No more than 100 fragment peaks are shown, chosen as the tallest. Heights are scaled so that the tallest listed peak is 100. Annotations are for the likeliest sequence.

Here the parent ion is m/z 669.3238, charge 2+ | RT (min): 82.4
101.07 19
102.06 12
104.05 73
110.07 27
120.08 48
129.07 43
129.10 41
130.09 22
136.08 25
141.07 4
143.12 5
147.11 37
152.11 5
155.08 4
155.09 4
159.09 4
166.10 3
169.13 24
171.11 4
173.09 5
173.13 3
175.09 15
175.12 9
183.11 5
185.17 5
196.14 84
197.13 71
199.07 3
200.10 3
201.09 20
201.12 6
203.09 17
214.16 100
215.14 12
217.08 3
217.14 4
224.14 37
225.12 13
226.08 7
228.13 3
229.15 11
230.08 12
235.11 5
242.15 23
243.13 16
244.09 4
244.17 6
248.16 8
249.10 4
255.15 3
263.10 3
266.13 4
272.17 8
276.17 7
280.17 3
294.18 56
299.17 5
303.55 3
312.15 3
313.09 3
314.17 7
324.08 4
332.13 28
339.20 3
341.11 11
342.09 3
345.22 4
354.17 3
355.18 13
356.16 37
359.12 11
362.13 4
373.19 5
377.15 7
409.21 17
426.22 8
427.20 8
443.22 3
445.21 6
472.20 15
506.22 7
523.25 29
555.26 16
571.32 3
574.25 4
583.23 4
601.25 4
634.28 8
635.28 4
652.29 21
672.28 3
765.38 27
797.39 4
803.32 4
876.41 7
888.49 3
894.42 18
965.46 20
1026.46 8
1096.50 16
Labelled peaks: 147.11 y1; 294.18 y2; 409.21 y3; 523.25 y4; 652.29 y5; 765.38 y6; 894.42 y7; 965.46 y8; 1096.50 y9; 242.15 b2; 373.19 b3; 129.10 y1-H2O; 130.09 y1-NH3; 276.17 y2-H2O; 506.22 y4-NH3; 634.28 y5-H2O; 876.41 y7-H2O; 224.14 b2-H2O; 225.12 b2-NH3; 355.18 b3-H2O; 356.16 b3-NH3; 426.22 b4-H2O; 427.20 b4-NH3; 555.26 b5-H2O; 797.39 b7-H2O; 1026.46 b9-H2O; 101.07 a1; 214.16 a2; 173.09 int. AE-CO; 175.09 int. MA-CO; 201.09 int. AE; 203.09 int. MA; 215.14 int. EL-CO; 226.08 int. EN-H2O; 230.08 int. ND; 235.11 int. DF-CO; 243.13 int. EL; 244.09 int. EN; 263.10 int. DF; 314.17 int. AEL; 332.13 int. MAE; 341.11 int. END-H2O; 359.12 int. END; 377.15 int. NDF; 443.22 int. AELE; 445.21 int. IMAE; 472.20 int. LEND; 102.06 imm(E); 104.05 imm(M); 120.08 imm(F)
Potential peptides:
* QIMAELENDFK | 0.99
PTMs: none
Chemical formula: C58H92N14O20S
Matched intensity: 68%
Bonds covered: 9 of 10
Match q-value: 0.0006
Specificity: one end was not made by the enzyme
Order taken from the database: Q1-I2

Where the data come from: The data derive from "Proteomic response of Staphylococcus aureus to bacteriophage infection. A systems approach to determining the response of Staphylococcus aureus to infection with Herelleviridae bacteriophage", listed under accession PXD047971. Sample organism: Staphylococcus aureus. Sample conditions: strain: SA191REV (sequence type 239); material: cells; medium: LB. Digestion protease: trypsin. Mass spectrometer: Q Exactive HF.